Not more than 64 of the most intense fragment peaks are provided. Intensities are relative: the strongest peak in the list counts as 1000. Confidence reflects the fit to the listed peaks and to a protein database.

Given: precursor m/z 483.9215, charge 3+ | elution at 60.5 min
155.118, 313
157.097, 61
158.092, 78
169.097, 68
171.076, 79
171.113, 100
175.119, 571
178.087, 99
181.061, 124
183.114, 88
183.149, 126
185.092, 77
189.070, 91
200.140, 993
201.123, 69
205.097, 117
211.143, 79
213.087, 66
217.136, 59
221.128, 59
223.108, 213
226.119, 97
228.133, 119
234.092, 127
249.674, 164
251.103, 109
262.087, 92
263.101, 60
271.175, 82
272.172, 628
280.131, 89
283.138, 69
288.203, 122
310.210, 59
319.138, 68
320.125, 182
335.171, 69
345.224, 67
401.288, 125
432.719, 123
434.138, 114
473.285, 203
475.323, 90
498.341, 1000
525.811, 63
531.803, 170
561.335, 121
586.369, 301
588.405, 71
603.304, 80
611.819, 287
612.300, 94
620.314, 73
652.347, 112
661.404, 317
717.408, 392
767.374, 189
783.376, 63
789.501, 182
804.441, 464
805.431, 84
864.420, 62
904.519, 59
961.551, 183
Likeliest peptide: [+57.0215]-GLC[+57.0215]TGDKYPILR - moderate
Identified fragments: 158.092 [y1-NH3]; 175.119 [y1]; 183.149 [internal-PI-CO]; 200.140 [a2]; 211.143 [internal-PI]; 228.133 [b2]; 234.092 [internal-C[+57.0215]T-CO]; 249.674 [y4(2+)]; 262.087 [internal-C[+57.0215]T]; 271.175 [y2-NH3]; 288.203 [y2]; 401.288 [y3]; 434.138 [internal-C[+57.0215]TGD]; 498.341 [y4]; 531.803 [y9(2+)]; 603.304 [y10-NH3(2+)]; 611.819 [y10(2+)]; 661.404 [y5]; 789.501 [y6]; 904.519 [y7]; 961.551 [y8]

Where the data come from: Origin (species): Bombyx mori. Experimental condition: material: whole animal; time: pupa, day 3 post-pupation; stage: pupa. The peptides come from proteins digested with trypsin. These are HCD spectra acquired on Orbitrap Exploris 480.